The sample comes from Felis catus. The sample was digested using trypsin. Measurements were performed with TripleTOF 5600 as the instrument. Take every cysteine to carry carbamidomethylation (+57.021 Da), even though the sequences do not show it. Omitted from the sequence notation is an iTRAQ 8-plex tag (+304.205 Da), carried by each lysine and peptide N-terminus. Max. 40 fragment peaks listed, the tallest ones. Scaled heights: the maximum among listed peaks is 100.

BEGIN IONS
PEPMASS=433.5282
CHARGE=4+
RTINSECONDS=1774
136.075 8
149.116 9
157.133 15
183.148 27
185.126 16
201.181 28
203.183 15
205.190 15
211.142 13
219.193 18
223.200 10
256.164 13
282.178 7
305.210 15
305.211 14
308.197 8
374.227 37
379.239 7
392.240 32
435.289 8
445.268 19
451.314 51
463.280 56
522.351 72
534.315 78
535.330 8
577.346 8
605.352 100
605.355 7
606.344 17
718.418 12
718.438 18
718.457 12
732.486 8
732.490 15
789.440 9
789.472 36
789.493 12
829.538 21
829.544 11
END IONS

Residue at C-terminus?
Lysine (K).

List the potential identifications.
SAAAIALPPIAK
Probability correct: 0.99
Lower-ranked matches: nothing close

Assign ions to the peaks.
internal-AI-CO	157.13
internal-LP-CO	183.15
internal-AI	185.13
internal-LP	211.14
internal-AAI	256.16
internal-ALP	282.18
intact tag	305.21
internal-LPP	308.20
b1	392.24
a2	435.29
b2-H2O	445.27
y1	451.31
b2	463.28
y2	522.35
b3	534.32
b4	605.36
b5	718.44
y4	732.49
b6	789.47
y5	829.54